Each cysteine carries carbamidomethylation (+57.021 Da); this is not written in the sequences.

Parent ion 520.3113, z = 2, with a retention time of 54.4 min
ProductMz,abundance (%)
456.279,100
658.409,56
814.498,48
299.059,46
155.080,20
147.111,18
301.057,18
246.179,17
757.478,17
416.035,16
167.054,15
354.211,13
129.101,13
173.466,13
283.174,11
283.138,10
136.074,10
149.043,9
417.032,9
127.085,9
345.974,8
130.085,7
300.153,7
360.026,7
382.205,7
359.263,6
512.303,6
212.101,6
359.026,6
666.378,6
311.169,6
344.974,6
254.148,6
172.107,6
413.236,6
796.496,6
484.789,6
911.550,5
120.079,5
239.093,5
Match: AGPGVGELIVK (confidence 0.99)
PTMs: none | Molecular formula: C47H82N12O14 | Backbone bonds with an ion: 8 of 10 | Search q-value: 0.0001
Peak labels: y9^2+ (456.28) | y6 (658.41) | y8 (814.50) | int. GP (155.08) | y1 (147.11) | y2 (246.18) | y7 (757.48) | a5 (354.21) | y1-18 (129.10) | b4 (283.14) | int. GP-28 (127.09) | y1-17 (130.09) | int. GEL (300.15) | b5 (382.21) | y3 (359.26) | int. GPG (212.10) | int. GPGV (311.17) | int. PGV (254.15) | int. GELI (413.24) | y10^2+ (484.79) | y9 (911.55)

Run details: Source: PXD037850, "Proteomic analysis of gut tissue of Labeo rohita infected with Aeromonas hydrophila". Sampled organism(s): Labeo rohita. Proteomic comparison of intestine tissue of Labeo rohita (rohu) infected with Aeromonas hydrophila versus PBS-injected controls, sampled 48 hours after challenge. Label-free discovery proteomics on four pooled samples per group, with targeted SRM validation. Recorded for this sample: material: intestine tissue; treatment: vehicle (PBS injection); time: 48 hours post infection. The digest was prepared with trypsin. Measured on Orbitrap Fusion (HCD).